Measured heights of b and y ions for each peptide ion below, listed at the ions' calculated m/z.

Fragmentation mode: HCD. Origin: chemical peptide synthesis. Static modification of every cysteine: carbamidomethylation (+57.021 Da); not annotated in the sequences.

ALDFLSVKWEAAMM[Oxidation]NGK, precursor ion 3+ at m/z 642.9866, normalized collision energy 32
147.113 78 y1
185.128 100 b2
204.134 26 y2
300.155 92 b3
318.177 22 y3
447.224 23 b4
465.213 18 y4
591.276 40 y10(2+)
596.253 34 y5
640.810 20 y11(2+)
667.290 35 y6
684.326 45 y12(2+)
738.327 49 y7
740.868 34 y13(2+)
746.408 9 b7
867.370 37 y8
871.916 66 y15(2+)
928.458 8 y16(2+)
1053.449 57 y9
1060.583 7 b9
1181.544 18 y10
1367.645 8 y12

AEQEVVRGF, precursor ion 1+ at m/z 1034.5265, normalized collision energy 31
201.087 11 b2
329.146 29 b3
379.209 18 y3
458.188 97 b4
557.257 72 b5
577.346 49 y5
656.325 16 b6
812.426 80 b7
834.447 100 y7

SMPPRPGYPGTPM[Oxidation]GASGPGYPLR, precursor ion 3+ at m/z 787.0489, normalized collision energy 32
175.119 39 y1
385.256 31 y3
487.756 21 y10(2+)
492.242 21 b9(2+)
609.800 100 y12(2+)
702.393 39 y6
759.415 54 y7
846.447 70 y8
886.424 47 b8
974.505 92 y10
1040.498 21 b10
1071.033 30 y21(2+)
1141.546 46 b11
1218.594 21 y12

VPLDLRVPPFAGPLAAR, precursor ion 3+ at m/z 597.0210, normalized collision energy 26
175.119 2 y1
197.128 21 b2
246.156 1 y2
264.169 24 y5(2+)
292.679 15 y6(2+)
310.213 3 b3
317.193 6 y3
328.198 4 y7(2+)
347.716 6 b6(2+)
397.250 8 b7(2+)
425.239 5 b4
430.277 6 y4
445.777 20 b8(2+)
450.259 3 y9(2+)
494.303 9 b9(2+)
498.785 53 y10(2+)
527.330 28 y5
548.319 1 y11(2+)
567.837 15 b10(2+)
584.352 45 y6
603.356 12 b11(2+)
626.370 7 y12(2+)
631.866 10 b12(2+)
655.389 36 y7
682.912 39 y13(2+)
694.425 15 b6
740.425 58 y14(2+)
793.493 21 b7
796.967 100 y15(2+)
802.457 13 y8
845.494 64 y16(2+)
890.546 1 b8
899.510 16 y9
996.562 3 y10
1134.667 3 b10
1205.704 4 b11
1262.726 4 b12

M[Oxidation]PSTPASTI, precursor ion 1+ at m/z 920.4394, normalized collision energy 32
233.150 4 y2
245.095 33 b2
320.182 8 y3
332.127 7 b3
391.219 2 y4
433.175 20 b4
488.271 100 y5
589.319 15 y6
601.265 7 b6
688.297 3 b7
773.404 6 y8

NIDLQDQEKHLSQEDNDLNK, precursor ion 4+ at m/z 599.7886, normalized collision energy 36
131.081 6 y2(2+)
147.113 73 y1
228.134 51 b2
261.156 100 y2
302.158 8 y5(2+)
343.161 25 b3
374.240 53 y3
488.223 8 y8(2+)
489.267 27 y4
603.310 40 y5
656.810 10 y11(2+)
685.331 7 y17(3+)
718.337 48 y6
723.673 7 y18(3+)
827.389 6 b7
847.379 34 y7
849.408 7 y14(2+)
906.922 32 y15(2+)
954.440 8 b16(2+)
970.951 9 y16(2+)
975.438 15 y8
1062.470 54 y9
1175.554 21 y10
1312.613 15 y11

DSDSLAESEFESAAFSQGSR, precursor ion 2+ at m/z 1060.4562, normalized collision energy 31
175.119 15 y1
203.066 17 b2
318.093 19 b3
319.172 19 y3
405.125 25 b4
447.231 15 y4
518.209 9 b5
534.263 55 y5
589.246 18 b6
681.331 44 y6
752.369 49 y7
823.406 35 y8
910.438 79 y9
1039.480 58 y10
1186.549 82 y11
1315.591 29 y12
1402.623 100 y13
1531.666 66 y14
1602.703 59 y15

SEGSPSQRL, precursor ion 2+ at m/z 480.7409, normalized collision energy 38
132.102 1 y1
217.082 62 b2
274.103 21 b3
288.203 5 y2
300.677 19 y5(2+)
344.193 1 y6(2+)
361.135 2 b4
416.262 7 y3
503.294 25 y4
600.346 100 y5
687.378 14 y6
744.400 92 y7
873.442 2 y8

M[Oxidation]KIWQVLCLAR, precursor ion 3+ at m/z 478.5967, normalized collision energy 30
175.119 19 y1
195.114 1 b3(2+)
246.156 10 y2
260.139 3 y4(2+)
276.138 5 b2
288.154 2 b4(2+)
316.681 6 y5(2+)
352.183 10 b5(2+)
359.240 22 y3
389.222 11 b3
401.718 6 b6(2+)
519.271 100 y4
575.301 5 b4
632.355 76 y5
703.360 22 b5
731.423 31 y6
802.428 18 b6

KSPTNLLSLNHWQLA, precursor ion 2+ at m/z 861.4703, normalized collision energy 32
203.139 8 y2
216.134 22 b2
313.187 20 b3
331.198 13 y3
414.235 2 b4
517.277 10 y4
528.278 2 b5
597.835 4 y10(2+)
603.336 60 b11(2+)
641.362 15 b6
654.336 24 y5
696.375 58 b12(2+)
705.380 13 y12(2+)
753.907 17 y13(2+)
754.446 25 b7
760.404 100 b13(2+)
768.379 18 y6
797.423 2 y14(2+)
816.946 36 b14(2+)
841.478 8 b8
881.463 10 y7
954.562 11 b9
968.495 39 y8
1068.605 36 b10
1081.579 33 y9
1194.663 13 y10
1205.664 41 b11
1308.706 9 y11
1391.743 21 b12
1409.754 6 y12
1506.806 13 y13
1593.838 5 y14

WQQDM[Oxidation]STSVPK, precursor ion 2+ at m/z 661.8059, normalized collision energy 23
147.113 10 y1
244.166 100 y2
315.145 60 b2
343.234 6 y3
430.266 6 y4
443.204 9 b3
504.737 7 y9(2+)
568.766 13 y10(2+)
618.346 5 y6
880.408 16 y8
1008.467 82 y9
1079.446 24 b9

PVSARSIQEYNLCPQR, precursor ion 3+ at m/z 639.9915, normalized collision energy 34
175.119 15 y1
197.128 16 b2
200.619 2 y3(2+)
256.153 1 b5(2+)
280.634 1 y4(2+)
284.160 3 b3
299.669 2 b6(2+)
303.178 2 y2
356.211 2 b7(2+)
400.230 30 y3
420.240 9 b8(2+)
484.762 12 b9(2+)
511.299 2 b5
560.261 30 y4
566.293 3 b10(2+)
598.331 4 b6
623.315 3 b11(2+)
673.345 24 y5
679.857 1 b12(2+)
711.415 7 b7
782.388 3 y12(2+)
787.388 33 y6
817.907 5 y13(2+)
839.473 10 b8
861.423 100 y14(2+)
872.428 2 b15(2+)
910.957 47 y15(2+)
950.451 15 y7
968.516 22 b9
1079.494 10 y8
1131.579 4 b10
1207.552 3 y9
1245.622 4 b11
1407.669 2 y11

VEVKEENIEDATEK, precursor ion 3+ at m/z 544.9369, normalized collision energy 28
147.113 23 y1
229.118 54 b2
276.155 10 y2
328.187 3 b3
346.659 4 y6(2+)
377.203 13 y3
403.201 9 y7(2+)
414.709 14 b7(2+)
448.240 18 y4
471.251 4 b8(2+)
535.772 11 b9(2+)
563.267 58 y5
653.312 28 y11(2+)
679.328 8 b12(2+)
692.310 85 y6
702.846 100 y12(2+)
714.367 9 b6
767.368 48 y13(2+)
805.394 15 y7
828.410 47 b7
919.437 5 y8
941.494 8 b8
1177.522 9 y10

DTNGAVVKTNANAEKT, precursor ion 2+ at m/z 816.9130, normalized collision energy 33
120.066 1 y1
217.082 27 b2
248.160 100 y2
331.125 8 b3
377.203 21 y3
388.146 70 b4
448.240 17 y4
459.183 97 b5
488.757 3 y9(2+)
536.275 3 b11(2+)
538.291 4 y10(2+)
558.252 56 b6
562.283 20 y5
587.825 6 y11(2+)
593.297 8 b12(2+)
623.344 8 y12(2+)
628.815 14 b13(2+)
633.320 13 y6
651.854 22 y13(2+)
657.320 19 b7
693.336 4 b14(2+)
708.876 25 y14(2+)
747.363 20 y7
757.384 9 b15(2+)
759.400 20 y15(2+)
785.415 7 b8
848.411 50 y8
886.463 15 b9
976.506 71 y9
1000.506 7 b10
1071.543 12 b11
1075.574 82 y10
1174.643 47 y11
1185.586 9 b12
1245.680 11 y12
1256.623 10 b13
1302.701 11 y13
1385.666 18 b14